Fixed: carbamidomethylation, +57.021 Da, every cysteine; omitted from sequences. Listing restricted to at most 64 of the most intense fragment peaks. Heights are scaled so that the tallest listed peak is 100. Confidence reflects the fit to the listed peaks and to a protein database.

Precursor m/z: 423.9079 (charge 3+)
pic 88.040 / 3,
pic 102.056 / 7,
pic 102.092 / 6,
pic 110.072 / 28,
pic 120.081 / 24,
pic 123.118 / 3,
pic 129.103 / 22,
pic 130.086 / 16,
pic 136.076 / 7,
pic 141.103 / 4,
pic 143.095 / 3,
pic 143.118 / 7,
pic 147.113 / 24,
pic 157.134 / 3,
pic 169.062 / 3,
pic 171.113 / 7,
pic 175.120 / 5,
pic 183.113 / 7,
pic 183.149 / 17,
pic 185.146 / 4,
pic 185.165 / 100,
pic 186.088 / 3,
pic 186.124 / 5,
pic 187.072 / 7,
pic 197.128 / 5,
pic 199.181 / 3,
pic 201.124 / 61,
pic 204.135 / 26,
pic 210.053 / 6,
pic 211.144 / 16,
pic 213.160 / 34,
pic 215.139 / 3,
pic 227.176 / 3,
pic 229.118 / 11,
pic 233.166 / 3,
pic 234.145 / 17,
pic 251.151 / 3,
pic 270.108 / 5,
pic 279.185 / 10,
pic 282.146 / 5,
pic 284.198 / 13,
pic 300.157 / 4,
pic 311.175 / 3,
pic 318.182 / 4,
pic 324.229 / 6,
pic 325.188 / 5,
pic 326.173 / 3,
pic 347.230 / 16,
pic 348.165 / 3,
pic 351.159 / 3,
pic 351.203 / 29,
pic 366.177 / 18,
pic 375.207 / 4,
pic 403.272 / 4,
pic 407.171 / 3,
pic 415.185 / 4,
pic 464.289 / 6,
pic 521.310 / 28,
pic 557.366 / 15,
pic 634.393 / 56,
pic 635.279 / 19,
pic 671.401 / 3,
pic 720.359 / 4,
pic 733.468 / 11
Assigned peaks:
- a1, 88.040
- E immonium, 102.056
- y1-H2O, 129.103
- y1-NH3, 130.086
- y1, 147.113
- a2, 201.124
- b2, 229.118
- y2, 234.145
- y5++, 279.185
- LEG-H2O internal, 282.146
- LEG internal, 300.157
- PII internal, 324.229
- NPI internal, 325.188
- y3, 347.230
- b4, 415.185
- y5, 557.366
- y6, 671.401
Leading candidate: DLEGLANPIISK [almost certain]
Modified residues: none | Chemical formula: C56H96N14O19 | Monoisotopic mass: 1268.6976 Da | Precursor mass error: +3.3 ppm | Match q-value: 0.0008 | Source protein: Heat shock protein hsp-1 (hsp-1, P09446) | Taxon: Caenorhabditis elegans

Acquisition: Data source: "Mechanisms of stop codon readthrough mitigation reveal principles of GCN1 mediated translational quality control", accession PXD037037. Organisms in this study: Caenorhabditis elegans and Homo sapiens. Proteins were digested with trypsin. Tandem mass spectra were obtained on Q Exactive HF by means of HCD fragmentation.